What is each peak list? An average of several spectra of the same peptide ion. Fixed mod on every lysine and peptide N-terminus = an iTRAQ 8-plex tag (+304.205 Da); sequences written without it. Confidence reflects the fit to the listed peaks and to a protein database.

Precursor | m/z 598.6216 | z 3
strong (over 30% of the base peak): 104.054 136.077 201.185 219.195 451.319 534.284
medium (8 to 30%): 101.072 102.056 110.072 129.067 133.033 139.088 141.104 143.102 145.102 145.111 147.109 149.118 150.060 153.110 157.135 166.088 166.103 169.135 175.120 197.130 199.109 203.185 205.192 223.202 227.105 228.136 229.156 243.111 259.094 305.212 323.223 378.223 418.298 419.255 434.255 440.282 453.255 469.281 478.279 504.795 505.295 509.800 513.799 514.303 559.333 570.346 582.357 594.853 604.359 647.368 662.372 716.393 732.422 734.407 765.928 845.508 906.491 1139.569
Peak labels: {"imm(M)": 104.054, "imm(Y)": 136.077, "y1": 150.060, "int. AGN": 243.111, "intact tag": 305.212, "b1": 419.255, "b2": 534.284, "b3": 647.368, "b4-H2O": 716.393, "b4": 734.407, "b8": 1139.569}
Rank 1: NDLSYAGNFLNMM
Assignment confidence: confident
Modifications: only the fixed ones
Formula: C71[13C]7H120N19[15N]O24S2
Monoisotopic mass: 1792.8431 Da
Organism: Escherichia coli

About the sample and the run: The analysed material came from Escherichia coli. Method used for fragmentation: HCD.